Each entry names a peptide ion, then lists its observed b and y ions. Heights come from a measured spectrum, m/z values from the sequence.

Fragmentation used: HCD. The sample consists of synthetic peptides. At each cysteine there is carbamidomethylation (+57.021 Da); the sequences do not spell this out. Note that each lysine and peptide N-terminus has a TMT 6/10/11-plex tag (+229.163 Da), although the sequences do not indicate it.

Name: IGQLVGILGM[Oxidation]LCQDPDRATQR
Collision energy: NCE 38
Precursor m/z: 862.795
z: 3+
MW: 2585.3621
mass/charge, Rel. Int., Ion
175.119, 170, y1
303.178, 30, y2
316.185, 320, y5++
343.254, 120, b1
400.276, 50, b2
404.225, 20, y3
422.225, 1000, y7++
475.262, 80, y4
528.334, 110, b3
543.768, 10, y9++
631.363, 50, y5
641.418, 120, b4
680.325, 20, y11++
740.487, 100, b5
797.508, 170, b6
843.443, 110, y7
910.592, 110, b7
1023.676, 40, b8
1080.698, 30, b9
1092.079, 40, b18++
END

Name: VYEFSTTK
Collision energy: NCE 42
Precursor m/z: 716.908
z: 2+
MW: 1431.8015
mass/charge, Rel. Int., Ion
329.239, 1000, b1
376.276, 560, y1
477.323, 280, y2
492.302, 390, b2
578.371, 220, y3
621.345, 650, b3
665.403, 310, y4
768.413, 230, b4
812.472, 210, y5
855.445, 130, b5
941.514, 120, y6
956.493, 50, b6
1057.540, 20, b7
1104.578, 150, y7
END

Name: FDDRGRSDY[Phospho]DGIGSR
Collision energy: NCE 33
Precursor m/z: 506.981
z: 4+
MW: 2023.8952
mass/charge, Rel. Int., Ion
175.119, 50, y1
262.151, 10, y2
319.172, 120, y3
393.530, 110, b8+++
432.257, 20, y4
473.544, 110, y12+++
474.540, 30, b9+++
489.278, 90, y5
492.266, 500, b2
511.886, 1000, y13+++
512.882, 160, b10+++
531.889, 30, b11+++
589.791, 10, b8++
604.305, 20, y6
607.292, 40, b3
617.602, 10, b14+++
767.326, 10, y13++
797.330, 30, b11++
847.335, 30, y7
END

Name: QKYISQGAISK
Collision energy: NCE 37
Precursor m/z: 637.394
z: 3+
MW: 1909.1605
mass/charge, Rel. Int., Ion
358.247, 294, b2++
376.276, 323, y1
439.779, 882, b3++
463.308, 1000, y2
496.321, 882, b4++
539.837, 500, b5++
576.392, 529, y3
603.866, 529, b6++
632.377, 912, b7++
647.429, 235, y4
667.895, 824, b8++
704.450, 647, y5
715.487, 29, b2
724.437, 235, b9++
767.953, 88, b10++
776.977, 147, y10++
832.509, 177, y6
919.541, 441, y7
991.634, 88, b4
1032.625, 88, y8
1078.666, 29, b5
1195.688, 59, y9
END

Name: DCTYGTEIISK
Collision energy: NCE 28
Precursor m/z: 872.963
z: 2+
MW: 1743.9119
mass/charge, Rel. Int., Ion
345.197, 570, b1
376.276, 550, y1
463.308, 1000, y2
505.228, 320, b2
576.392, 540, y3
606.275, 420, b3
689.476, 310, y4
769.339, 360, b4
818.518, 210, y5
826.360, 200, b5
919.566, 140, y6
927.408, 190, b6
976.588, 400, y7
1056.451, 390, b7
1139.651, 170, y8
1169.535, 290, b8
1240.699, 90, y9
1282.619, 210, b9
1369.651, 60, b10
1400.729, 100, y10
END